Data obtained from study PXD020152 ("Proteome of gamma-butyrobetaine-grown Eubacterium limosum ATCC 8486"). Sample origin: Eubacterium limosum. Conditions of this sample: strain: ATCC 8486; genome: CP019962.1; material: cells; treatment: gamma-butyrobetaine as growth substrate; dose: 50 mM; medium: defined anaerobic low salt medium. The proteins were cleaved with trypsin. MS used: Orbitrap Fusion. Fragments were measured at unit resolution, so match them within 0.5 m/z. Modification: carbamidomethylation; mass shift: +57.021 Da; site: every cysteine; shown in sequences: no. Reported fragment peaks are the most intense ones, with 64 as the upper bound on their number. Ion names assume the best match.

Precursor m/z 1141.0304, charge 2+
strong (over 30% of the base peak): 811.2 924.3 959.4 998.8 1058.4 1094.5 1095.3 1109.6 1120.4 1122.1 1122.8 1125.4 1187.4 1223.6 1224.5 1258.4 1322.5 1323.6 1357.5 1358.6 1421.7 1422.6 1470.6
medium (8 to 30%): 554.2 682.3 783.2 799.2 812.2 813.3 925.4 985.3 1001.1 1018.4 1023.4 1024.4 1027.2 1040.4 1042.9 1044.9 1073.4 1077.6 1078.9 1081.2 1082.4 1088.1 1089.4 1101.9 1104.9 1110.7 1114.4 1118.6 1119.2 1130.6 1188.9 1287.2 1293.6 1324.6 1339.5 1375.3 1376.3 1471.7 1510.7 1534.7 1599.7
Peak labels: {"y4": 554.2, "y5 +Q": 682.3, "y6 +E": 811.2, "y7 +L": 924.3, "y8 +V": 1023.4, "y9 +A": 1094.5, "y10 +E": 1223.6, "y11 +V": 1322.5, "y12 +V": 1421.7, "y13 +L": 1534.7, "b9": 959.4, "b10 +V": 1058.4, "b11 +E": 1187.4, "b12 +A": 1258.4, "b13 +V": 1357.5, "b14 +L": 1470.6, "b15 +E": 1599.7, "b10-H2O": 1040.4, "b13-H2O": 1339.5, "y6 isotope": 812.2, "y7 isotope": 925.4, "y8 isotope": 1024.4, "y10 isotope": 1224.5, "y11 isotope": 1323.6, "b13 isotope": 1358.6, "y12 isotope": 1422.6, "b14 isotope": 1471.7}
Proposed sequence: DAVADCDLVVEAVLEQM[Oxidation]EMK
Chance of being right: 50%
Other contenders: DAVADCDLVVEAVLEQMEM[Oxidation]K [45%]
Source protein: 3-hydroxybutyryl-CoA dehydrogenase (B2M23_01185, A0AAC9QR95)
Taxon: Eubacterium limosum
Measured neutral mass: 2280.046 Da